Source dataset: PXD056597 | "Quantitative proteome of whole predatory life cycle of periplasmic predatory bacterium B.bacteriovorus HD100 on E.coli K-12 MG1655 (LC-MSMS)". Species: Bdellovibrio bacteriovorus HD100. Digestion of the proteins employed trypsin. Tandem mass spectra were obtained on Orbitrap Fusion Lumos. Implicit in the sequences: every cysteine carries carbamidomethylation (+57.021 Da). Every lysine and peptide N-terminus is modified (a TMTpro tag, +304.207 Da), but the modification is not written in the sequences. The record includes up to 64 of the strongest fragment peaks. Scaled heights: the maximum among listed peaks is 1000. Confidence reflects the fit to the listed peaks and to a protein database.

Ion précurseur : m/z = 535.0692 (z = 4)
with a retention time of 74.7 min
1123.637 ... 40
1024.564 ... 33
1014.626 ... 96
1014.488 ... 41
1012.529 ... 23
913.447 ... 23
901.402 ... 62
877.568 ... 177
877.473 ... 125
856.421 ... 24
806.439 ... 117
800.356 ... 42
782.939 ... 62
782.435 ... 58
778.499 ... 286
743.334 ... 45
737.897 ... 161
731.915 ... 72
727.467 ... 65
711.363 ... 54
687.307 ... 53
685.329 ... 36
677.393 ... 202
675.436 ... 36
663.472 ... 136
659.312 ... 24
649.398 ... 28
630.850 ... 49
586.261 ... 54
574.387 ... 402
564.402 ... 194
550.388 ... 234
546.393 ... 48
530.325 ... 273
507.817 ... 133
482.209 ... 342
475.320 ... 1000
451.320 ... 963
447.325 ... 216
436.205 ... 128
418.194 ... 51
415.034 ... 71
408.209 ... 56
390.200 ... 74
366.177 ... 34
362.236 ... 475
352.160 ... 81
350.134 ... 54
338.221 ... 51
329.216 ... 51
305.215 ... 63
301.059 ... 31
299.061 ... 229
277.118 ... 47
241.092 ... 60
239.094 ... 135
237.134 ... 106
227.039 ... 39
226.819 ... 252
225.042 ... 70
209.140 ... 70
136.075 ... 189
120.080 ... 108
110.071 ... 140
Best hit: GIVTGYEVHVDLVK [toss-up, 50%]; else GLVTGYEVHVDLVK [toss-up, 50%]
Measured neutral mass: 2136.248 Da
Annotated peaks for the leading candidate: b2 475.320, y1 451.320, b1 362.236, b3 574.387, y4 778.499, y2 550.388, a2 447.325, immonium Y 136.075, y5 877.568, b11^2 737.897, immonium H 110.071, y3 663.472, y6^2 507.817, internal-VH 237.134, y6 1014.626, internal-HVD 352.160, y10^2 731.915, internal-VH-CO 209.140, intact tag 305.215, y11^2 13C 782.939, y11^2 782.435, internal-GYE 350.134, b9^2 630.850, a3 546.393, b8 1123.637, b4 675.436, internal-EVH 366.177, b7 1024.564